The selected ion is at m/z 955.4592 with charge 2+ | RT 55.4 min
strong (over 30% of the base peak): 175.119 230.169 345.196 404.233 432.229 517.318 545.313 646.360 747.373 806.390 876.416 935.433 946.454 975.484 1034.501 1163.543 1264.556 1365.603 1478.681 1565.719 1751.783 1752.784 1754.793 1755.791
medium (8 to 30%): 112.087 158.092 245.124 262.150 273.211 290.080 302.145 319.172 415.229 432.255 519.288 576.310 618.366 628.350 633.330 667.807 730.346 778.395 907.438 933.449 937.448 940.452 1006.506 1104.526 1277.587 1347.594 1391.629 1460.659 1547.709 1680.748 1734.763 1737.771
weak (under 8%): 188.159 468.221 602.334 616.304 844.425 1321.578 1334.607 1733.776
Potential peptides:
* (tmt)-DSLTC(cam)EVENGGSLGSR (0.99)
Modified residues: a TMT 6/10/11-plex tag on the N-terminus and carbamidomethylation on C5 | Calculated monoisotopic mass: 1908.9050 Da | Precursor mass error: -0.6 ppm | Explained intensity: 76% | Bonds covered: 15 of 15 | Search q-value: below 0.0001 | Measured neutral mass: 1908.904 Da
Peak labels: 175.119 = y1; 262.150 = y2; 319.172 = y3; 432.255 = y4; 519.288 = y5; 576.310 = y6; 633.330 = y7; 747.373 = y8; 876.416 = y9; 975.484 = y10; 1104.526 = y11; 1264.556 = y12; 1365.603 = y13; 1565.719 = y15; 345.196 = b1; 432.229 = b2; 545.313 = b3; 646.360 = b4; 806.390 = b5; 935.433 = b6; 1034.501 = b7; 1163.543 = b8; 1277.587 = b9; 1334.607 = b10; 1391.629 = b11; 158.092 = y1-NH3; 245.124 = y2-NH3; 302.145 = y3-NH3; 415.229 = y4-NH3; 616.304 = y7-NH3; 730.346 = y8-NH3; 1347.594 = y13-H2O; 1547.709 = y15-H2O; 628.350 = b4-H2O; 1460.659 = b12-H2O; 404.233 = a2; 517.318 = a3; 618.366 = a4; 778.395 = a5; 907.438 = a6; 1006.506 = a7; 946.454 = parent-H2O 2+; 290.080 = int C(cam)E; 112.087 = immonium R-NH3; 230.169 = intact tag

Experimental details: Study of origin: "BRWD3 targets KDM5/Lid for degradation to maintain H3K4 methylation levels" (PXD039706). Sampled organism(s): Drosophila melanogaster. Recorded for this sample: material: embryos; time: 18-24 h after egg laying; extract: anti-HA immunoprecipitation; mixed conditions: BRWD3-HA IP and Oregon-R control IP, 3 replicates each. Protease: trypsin. Acquisition: HCD on Orbitrap Fusion.